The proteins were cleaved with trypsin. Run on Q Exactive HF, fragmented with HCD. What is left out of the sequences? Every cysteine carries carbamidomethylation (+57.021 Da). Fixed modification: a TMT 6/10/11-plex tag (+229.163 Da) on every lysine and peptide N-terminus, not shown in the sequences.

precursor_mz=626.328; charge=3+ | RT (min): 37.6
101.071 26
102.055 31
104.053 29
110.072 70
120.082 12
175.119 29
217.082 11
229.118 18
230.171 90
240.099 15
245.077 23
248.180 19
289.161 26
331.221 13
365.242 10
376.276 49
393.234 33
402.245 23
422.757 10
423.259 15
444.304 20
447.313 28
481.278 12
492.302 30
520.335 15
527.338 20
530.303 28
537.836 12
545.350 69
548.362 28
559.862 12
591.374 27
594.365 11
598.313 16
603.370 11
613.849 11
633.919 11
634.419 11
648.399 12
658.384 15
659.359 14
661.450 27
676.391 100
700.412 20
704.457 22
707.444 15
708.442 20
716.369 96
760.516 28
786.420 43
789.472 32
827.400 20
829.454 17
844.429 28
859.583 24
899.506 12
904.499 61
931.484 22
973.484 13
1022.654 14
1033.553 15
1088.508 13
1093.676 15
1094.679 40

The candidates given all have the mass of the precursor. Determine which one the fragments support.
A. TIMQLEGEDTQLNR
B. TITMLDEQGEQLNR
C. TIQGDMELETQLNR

Candidate B. Counting the matched b and y ions gives 6 for A, 16 for B and 6 for C.

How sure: 0.99
Peak assignments:
  101.071 imm(Q)
  102.055 imm(E)
  104.053 imm(M)
  175.119 y(1)
  230.171 intact tag
  289.161 y(2)
  331.221 b(1)
  402.245 y(3)
  444.304 b(2)
  527.338 b(3)-H2O
  530.303 y(4)
  545.350 b(3)
  648.399 a(4)
  658.384 b(4)-H2O
  659.359 y(5)
  676.391 b(4)
  716.369 y(6)
  789.472 b(5)
  827.400 y(7)-NH3
  844.429 y(7)
  904.499 b(6)
  973.484 y(8)
  1033.553 b(7)
  1088.508 y(9)
Likely interfering peptide: YVVLTAK, charge 2, m/z 626.41; its peaks: y(1) 376.276, y(2) 447.313, b(2) 492.302, y(3) 548.362, b(3) 591.374, y(4) 661.450, b(4) 704.457, y(5) 760.516, y(6) 859.583